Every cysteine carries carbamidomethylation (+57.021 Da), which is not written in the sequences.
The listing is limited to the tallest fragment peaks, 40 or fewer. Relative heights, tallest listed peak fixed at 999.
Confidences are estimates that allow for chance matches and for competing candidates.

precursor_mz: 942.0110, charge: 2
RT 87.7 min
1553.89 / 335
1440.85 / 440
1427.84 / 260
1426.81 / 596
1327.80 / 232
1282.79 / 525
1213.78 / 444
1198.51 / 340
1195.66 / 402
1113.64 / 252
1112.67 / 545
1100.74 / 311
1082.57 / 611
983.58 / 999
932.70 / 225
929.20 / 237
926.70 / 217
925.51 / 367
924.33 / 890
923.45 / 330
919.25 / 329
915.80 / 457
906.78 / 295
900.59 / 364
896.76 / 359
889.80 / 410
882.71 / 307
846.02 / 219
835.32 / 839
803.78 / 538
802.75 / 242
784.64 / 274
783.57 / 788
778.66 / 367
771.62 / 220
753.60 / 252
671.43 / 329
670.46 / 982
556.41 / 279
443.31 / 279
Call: TLLEGSGLESIINIIHSS
Certainty: almost certain, 99%
Modified residues: none | Calculated monoisotopic mass: 1882.0048 Da | Precursor error: +1.4 ppm | Matched intensity: 65% | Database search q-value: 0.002 | Source protein: Fatty acid synthase (Fasn, P19096) | Residues: 2476-2493 | Protein's organism: Mus musculus | Measured neutral mass: 1882.007 Da | Specificity: one end was not made by the enzyme | Order not fixed by the main ion series: T1-L2, G5-S6, G7-L8
Ions assigned:
m/z 983.58: y9
m/z 670.46: y6
m/z 835.32: y16++
m/z 783.57: y7
m/z 1426.81: y14
m/z 1112.67: y10
m/z 1282.79: y12
m/z 1213.78: b12
m/z 1440.85: b14
m/z 889.80: b17++
m/z 778.66: y15++
m/z 900.59: b9
m/z 896.76: y8
m/z 1553.89: b15
m/z 671.43: y6 isotope
m/z 1100.74: b11
m/z 443.31: y4
m/z 556.41: y5
m/z 784.64: y7 isotope
m/z 1427.84: y14 isotope
m/z 753.60: b8-H2O
m/z 1113.64: y10 isotope
m/z 1327.80: b13
m/z 771.62: b8
m/z 846.02: b16++

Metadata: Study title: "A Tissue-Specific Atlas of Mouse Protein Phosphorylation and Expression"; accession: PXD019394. The sample material stems from Mus musculus. Sample conditions: run type: fraction series; material: brain; extract: whole proteome, in-gel tryptic digest; fraction: 2. Peptides were generated by digestion with trypsin. For these measurements the instrument was LTQ Orbitrap and fragmentation was done by CID. Fragments were measured at unit resolution, so match them within 0.5 m/z.